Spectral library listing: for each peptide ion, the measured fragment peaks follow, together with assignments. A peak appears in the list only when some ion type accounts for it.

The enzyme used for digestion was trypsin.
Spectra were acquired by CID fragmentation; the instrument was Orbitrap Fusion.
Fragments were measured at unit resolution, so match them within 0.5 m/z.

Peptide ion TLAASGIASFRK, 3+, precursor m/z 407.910
187.19 14 a2
215.13 10 b2
389.97 2 y7 2+
468.89 4 y9 2+
504.50 100 y10 2+
560.70 2 y11 2+
Posterior probability: 0.95

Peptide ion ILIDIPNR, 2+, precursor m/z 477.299
199.25 21 a2
227.16 40 b2
340.25 9 b3
364.34 13 y6 2+
386.30 32 y3
387.29 6 y3 isotope
420.80 3 y7 2+
455.28 16 b4
468.37 8 p-H2O 2+
499.38 12 y4
500.27 3 y4 isotope
568.37 17 b5
569.36 6 b5 isotope
614.38 38 y5
615.34 10 y5 isotope
727.43 100 y6
728.45 28 y6 isotope
840.48 3 y7
Posterior probability: 0.99

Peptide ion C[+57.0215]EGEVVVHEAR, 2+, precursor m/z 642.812
246.24 10 y2
290.08 16 b2
347.09 11 b3
375.22 19 y3
476.22 21 b4
498.44 20 y9 2+
512.22 34 y4
575.39 15 b5
611.36 64 y5
612.38 9 y5 isotope
634.01 100 p-H2O 2+
710.46 44 y6
711.52 23 y6 isotope
809.41 26 y7
810.42 9 y7 isotope
910.45 9 b8
995.43 25 y9
Posterior probability: 0.99